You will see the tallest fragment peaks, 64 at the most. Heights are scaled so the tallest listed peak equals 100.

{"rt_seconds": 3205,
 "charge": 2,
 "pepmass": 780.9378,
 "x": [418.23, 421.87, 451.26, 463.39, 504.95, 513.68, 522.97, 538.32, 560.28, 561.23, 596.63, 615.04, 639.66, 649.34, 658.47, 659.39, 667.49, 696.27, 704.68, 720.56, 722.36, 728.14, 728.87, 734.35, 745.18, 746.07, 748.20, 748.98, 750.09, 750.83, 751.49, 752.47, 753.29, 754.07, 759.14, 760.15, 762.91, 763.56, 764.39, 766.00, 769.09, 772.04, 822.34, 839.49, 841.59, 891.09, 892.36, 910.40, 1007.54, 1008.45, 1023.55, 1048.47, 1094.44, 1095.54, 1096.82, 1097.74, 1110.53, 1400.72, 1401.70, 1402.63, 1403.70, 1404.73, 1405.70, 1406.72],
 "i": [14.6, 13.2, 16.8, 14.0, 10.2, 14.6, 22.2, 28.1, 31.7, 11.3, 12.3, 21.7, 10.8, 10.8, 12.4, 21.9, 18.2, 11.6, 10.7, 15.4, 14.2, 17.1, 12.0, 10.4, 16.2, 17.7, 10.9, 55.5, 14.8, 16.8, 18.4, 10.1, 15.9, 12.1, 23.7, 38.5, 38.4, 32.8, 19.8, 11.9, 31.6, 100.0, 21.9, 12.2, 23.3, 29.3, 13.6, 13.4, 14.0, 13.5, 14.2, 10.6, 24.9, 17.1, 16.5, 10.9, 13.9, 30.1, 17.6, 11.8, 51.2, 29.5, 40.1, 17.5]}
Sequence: (+304.21)-SSNESTLSK(+304.21)
ID confidence: fairly confident, 95%
Mods: a TMTpro tag on the N-terminus and a TMTpro tag on K9
Molecular formula: C53[13C]14H115N13[15N]4O24
Intensity explained: 17%
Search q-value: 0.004
Protein: DmX-like protein 1 (DMXL1, Q9Y485)
Location: 1426-1434
Residues the ladder does not order: S1-E4, S5-T6
Annotated peaks: y1 or a2 (451.26); y2 (538.32); b4 (722.36); parent-H2O++ (772.04); y5 (839.49); b6-H2O (892.36); b6 (910.40); b7 (1023.55); b8 (1110.53)

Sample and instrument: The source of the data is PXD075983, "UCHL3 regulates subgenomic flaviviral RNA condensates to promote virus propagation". Organism: Homo sapiens. The sample: strain: HEK293; material: streptavidin pulldown of cell lysate; extract: biotinylated proteins (BASU proximity labelling, streptavidin enrichment); mixed conditions: ZIKV sfRNA-BoxB or control RNA motif, Zika virus or mock infection. Protein digestion was performed with trypsin. Acquired on Q Exactive HF with CID. MS2 resolution: low (0.5 m/z tolerance).